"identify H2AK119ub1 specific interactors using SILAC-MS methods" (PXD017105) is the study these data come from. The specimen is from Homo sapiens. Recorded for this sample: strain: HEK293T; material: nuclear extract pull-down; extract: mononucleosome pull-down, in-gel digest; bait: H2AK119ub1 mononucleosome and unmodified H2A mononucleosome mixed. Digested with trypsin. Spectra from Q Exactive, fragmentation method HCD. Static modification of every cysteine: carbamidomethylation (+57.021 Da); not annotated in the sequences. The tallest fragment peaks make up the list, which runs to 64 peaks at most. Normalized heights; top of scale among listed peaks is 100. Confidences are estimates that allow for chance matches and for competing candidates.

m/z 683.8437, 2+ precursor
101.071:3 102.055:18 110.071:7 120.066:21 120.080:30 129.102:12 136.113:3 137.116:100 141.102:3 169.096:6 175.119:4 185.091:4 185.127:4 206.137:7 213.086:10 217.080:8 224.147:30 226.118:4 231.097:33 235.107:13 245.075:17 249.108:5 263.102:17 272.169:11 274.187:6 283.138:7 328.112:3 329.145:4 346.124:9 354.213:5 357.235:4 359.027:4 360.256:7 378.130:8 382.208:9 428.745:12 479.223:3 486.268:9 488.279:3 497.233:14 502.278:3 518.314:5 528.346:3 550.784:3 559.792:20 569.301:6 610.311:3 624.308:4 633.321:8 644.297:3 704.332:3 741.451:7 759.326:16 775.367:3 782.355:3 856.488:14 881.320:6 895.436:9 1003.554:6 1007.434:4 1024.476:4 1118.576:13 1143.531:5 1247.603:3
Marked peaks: y1 +T 120.066; y2 +E 249.108; y10 1007.434; y11 +K[+8.0142] 1143.531; b2 +SK[+8.0142] 224.147; b3 +K[+8.0142] 360.256; b5 +PA 528.346; b8 +GGV 741.451; b9 +D 856.488; b9(2+) 428.745; b10 +F 1003.554; b10(2+) 502.278; b11 +D 1118.576; b11(2+) 559.792; b12 +E 1247.603; b12(2+) 624.308; y1-H2O 102.055; y2-H2O 231.097; y3-H2O 346.124; b2-H2O 206.137; b11-H2O(2+) 550.784; PA-CO internal 141.102; PA internal 169.096; DE-CO internal 217.080; PAG internal 226.118; DF-CO internal 235.107; DE internal 245.075; DF internal 263.102; PAGG internal 283.138; GGVD internal 329.145; DFD internal 378.130; PAGGV internal 382.208; PAGGVD internal 497.233; Imm-F 120.080
Best match: SK[+8.0142]K[+8.0142]PAGGVDFDET, very strong
Formula: C46[13C]12H91N11[15N]4O22; Mass error: -1.4 ppm; Bonds covered: 8 of 12; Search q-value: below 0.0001; Observed mass: 1365.673 Da